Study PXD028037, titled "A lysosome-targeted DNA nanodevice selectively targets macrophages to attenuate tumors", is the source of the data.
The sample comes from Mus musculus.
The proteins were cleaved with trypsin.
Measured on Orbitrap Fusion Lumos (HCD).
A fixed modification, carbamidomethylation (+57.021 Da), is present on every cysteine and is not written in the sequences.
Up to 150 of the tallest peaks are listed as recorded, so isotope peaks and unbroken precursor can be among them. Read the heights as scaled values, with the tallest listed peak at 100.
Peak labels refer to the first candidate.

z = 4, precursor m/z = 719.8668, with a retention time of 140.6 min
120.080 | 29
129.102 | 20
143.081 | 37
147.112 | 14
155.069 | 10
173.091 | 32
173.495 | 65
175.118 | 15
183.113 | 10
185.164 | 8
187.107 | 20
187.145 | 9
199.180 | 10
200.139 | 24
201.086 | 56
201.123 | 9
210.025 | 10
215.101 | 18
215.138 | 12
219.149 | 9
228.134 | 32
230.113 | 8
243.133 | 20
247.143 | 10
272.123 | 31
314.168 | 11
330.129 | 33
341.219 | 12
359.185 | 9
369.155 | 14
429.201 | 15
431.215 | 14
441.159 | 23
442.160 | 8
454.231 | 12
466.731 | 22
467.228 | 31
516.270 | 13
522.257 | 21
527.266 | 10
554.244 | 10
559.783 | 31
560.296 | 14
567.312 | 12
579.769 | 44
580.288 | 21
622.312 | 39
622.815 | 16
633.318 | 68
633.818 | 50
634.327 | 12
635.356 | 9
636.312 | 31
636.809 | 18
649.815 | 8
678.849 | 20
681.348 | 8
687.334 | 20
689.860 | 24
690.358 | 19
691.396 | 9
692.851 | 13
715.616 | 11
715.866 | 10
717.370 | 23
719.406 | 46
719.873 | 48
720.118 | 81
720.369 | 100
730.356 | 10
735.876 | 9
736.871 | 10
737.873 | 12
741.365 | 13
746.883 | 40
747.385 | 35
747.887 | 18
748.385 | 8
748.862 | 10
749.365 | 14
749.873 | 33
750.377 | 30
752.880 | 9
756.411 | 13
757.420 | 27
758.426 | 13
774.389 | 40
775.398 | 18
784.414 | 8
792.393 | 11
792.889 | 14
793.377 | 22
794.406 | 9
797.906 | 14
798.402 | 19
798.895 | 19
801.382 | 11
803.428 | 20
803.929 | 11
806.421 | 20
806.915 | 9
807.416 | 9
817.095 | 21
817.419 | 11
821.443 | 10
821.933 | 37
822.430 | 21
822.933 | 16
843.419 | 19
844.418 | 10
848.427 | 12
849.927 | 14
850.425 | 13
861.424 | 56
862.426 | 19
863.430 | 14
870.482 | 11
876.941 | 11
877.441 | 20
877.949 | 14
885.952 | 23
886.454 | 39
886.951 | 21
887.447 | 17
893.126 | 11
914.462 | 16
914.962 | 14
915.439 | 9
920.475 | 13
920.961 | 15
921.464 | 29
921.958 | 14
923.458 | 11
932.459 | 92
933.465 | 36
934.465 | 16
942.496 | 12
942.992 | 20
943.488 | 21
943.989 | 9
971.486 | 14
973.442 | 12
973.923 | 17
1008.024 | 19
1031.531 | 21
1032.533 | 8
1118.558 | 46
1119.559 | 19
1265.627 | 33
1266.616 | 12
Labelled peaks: 175.118 y1 +R, 467.228 y3 +YE, 717.370 y5 +HL, 359.185 y5++, 774.389 y6 +G, 861.424 y7 +S, 431.215 y7++, 932.459 y8 +A, 466.731 y8++, 1031.531 y9 +V, 516.270 y9++, 1118.558 y10 +S, 559.783 y10++, 1265.627 y11 +F, 633.318 y11++, 689.860 y12++ +I, 746.883 y13++ +N, 803.428 y14++ +I, 201.086 b2 +AE, 330.129 b3 +E, 429.201 b4 +V, 522.257 b9++, 579.769 b10++ +D, 636.312 b11++ +I, 692.851 b12++ +I, 749.873 b13++ +N, 806.421 b14++ +I, 923.458 b16++ +FS, 843.419 y7-H2O, 914.462 y8-H2O, 915.439 y8-NH3, 681.348 y12-NH3++, 737.873 y13-H2O++, 794.406 y14-H2O++, 741.365 b13-NH3++, 797.906 b14-NH3++, 173.091 a2, 715.616 p-NH3++++, 187.107 SV internal, 200.139 IN-CO internal, 228.134 IN internal, 341.219 IIN internal, 120.080 imm(F), 633.818 y11++ M+1, 636.809 b11++ M+1, 690.358 y12++ M+1, 715.866 p-NH3++++ M+1, 747.385 y13++ M+1, 747.887 y13++ M+2, 748.385 y13++ M+3, 750.377 b13++ M+1, 775.398 y6 M+1, 798.402 b14-NH3++ M+1, 803.929 y14++ M+1, 844.418 y7-H2O M+1, 862.426 y7 M+1, 863.430 y7 M+2, 933.465 y8 M+1, 934.465 y8 M+2, 1032.533 y9 M+1, 1119.559 y10 M+1
Candidate sequences:
1. AEEVKQDKDDIINIFSVASGHLYER [99%]
Modifications: none | Molecular formula: C126H198N34O43 | Error: +1.0 ppm | Backbone bonds with an ion: 17 of 24 | Neutral mass: 2875.438 Da | Residues the ladder does not order: A1-E2, K5-D9, H21-L22, Y23-E24